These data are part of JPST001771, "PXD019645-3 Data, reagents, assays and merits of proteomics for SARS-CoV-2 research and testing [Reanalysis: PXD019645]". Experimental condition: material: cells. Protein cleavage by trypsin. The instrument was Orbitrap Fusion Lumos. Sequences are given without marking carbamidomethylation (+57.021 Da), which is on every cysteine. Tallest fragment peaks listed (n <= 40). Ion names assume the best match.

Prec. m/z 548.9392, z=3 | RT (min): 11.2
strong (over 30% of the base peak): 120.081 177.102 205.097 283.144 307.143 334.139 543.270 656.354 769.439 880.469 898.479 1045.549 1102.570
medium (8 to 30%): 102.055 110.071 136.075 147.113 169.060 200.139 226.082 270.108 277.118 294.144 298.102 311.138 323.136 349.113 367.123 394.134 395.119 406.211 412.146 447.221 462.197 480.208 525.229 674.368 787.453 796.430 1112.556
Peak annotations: y9 1102.570, y4 543.270, y7 898.479, y5 656.354, GF-CO internal 177.102, y6 769.439, Imm-F 120.081, y2 307.143, y7-H2O 880.469, y8 1045.549, GF internal 205.097, GFE internal 334.139, a1 102.055, y3 406.211, b4-H2O 412.146, b2-H2O 169.060, b3-H2O 298.102, b5-H2O 525.229, FE internal 277.118, IGFE internal 447.221, Imm-H 110.071, y1 147.113
Rank 1: EGENIGFEIIHVCK
Certainty: 99%
Calculated mass: 1643.7977 Da; Error: -1.2 ppm; Bonds covered: 9 of 13; Measured neutral mass: 1643.796 Da; Residues whose order the peaks leave open: E1-I5